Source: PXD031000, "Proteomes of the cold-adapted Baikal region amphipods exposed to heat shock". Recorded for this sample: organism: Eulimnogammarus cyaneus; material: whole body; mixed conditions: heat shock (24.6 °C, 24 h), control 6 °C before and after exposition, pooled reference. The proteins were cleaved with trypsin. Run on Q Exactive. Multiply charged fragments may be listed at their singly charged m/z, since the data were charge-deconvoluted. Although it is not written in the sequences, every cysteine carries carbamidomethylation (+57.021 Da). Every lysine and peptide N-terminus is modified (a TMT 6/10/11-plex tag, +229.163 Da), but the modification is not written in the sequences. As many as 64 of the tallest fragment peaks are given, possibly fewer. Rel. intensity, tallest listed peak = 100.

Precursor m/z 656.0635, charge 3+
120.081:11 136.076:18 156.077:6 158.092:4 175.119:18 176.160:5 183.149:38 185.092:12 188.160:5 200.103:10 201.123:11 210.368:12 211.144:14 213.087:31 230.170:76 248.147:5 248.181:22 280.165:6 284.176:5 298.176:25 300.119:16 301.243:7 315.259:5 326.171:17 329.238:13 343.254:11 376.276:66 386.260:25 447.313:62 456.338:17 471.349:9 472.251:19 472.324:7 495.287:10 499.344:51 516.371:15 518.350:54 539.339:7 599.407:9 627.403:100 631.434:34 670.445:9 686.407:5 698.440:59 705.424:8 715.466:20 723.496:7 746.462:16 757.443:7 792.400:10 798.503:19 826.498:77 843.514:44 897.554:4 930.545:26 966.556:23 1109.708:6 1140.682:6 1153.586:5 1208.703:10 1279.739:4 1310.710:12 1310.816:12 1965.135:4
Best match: VGLQAQPISPDLAAK
How sure: 0.99
Molecular formula: C83[13C]8H154N20[15N]2O25 | Monoisotopic mass: 1965.1665 Da | Matched intensity: 73% | Order not fixed by the main ion series: P7-I8
Fragment assignments: 183.149 internal-PI-CO; 185.092 internal-SP; 200.103 internal-QA; 201.123 internal-IS; 211.144 internal-PI; 213.087 internal-PD; 230.170 tag ion; 280.165 internal-PIS-H2O; 298.176 internal-PIS; 300.119 internal-SPD; 301.243 a1; 326.171 internal-PDL; 329.238 b1; 376.276 y1; 386.260 b2; 447.313 y2; 471.349 a3; 499.344 b3; 518.350 y3; 599.407 a4; 627.403 b4; 631.434 y4; 670.445 a5; 698.440 b5; 746.462 y5; 798.503 a6; 826.498 b6; 843.514 y6; 930.545 y7; 1140.682 y9